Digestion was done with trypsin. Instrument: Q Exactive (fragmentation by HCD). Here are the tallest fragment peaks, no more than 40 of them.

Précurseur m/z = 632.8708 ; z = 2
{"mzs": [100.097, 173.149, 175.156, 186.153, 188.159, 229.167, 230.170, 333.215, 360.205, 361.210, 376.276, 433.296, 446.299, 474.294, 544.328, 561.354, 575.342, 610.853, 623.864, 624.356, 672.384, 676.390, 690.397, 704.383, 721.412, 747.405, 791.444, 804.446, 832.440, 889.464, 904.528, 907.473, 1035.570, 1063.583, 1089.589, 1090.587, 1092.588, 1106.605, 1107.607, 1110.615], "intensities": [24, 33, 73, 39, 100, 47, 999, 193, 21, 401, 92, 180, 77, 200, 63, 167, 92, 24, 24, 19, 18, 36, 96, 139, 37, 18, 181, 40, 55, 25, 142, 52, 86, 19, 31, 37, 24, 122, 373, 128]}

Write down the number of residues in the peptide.
Residues: 7.

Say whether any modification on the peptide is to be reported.
Modified: yes (a TMT 6/10/11-plex tag on the N-terminus and a TMT 6/10/11-plex tag on K7).

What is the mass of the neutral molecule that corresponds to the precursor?
Applying (m/z − 1.00728) × 2 yields 1263.727 Da.

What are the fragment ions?
230.170: cleaved tag; 333.215: a1; 361.210: b1; 376.276: y1; 433.296: y2; 446.299: a2; 474.294: b2; 544.328: y3-NH3; 561.354: y3; 575.342: b3; 623.864: parent-H2O(2+); 624.356: parent-NH3(2+); 672.384: y4-H2O; 676.390: a4; 690.397: y4; 704.383: b4; 791.444: y5; 804.446: a5; 832.440: b5; 889.464: b6; 904.528: y6

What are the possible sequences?
1. [TMT6plex]-MLTEQGK[TMT6plex] - 99%

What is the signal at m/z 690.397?
That peak, m/z 690.397, is y4: the last 4 residues (EQGK), charge 1+.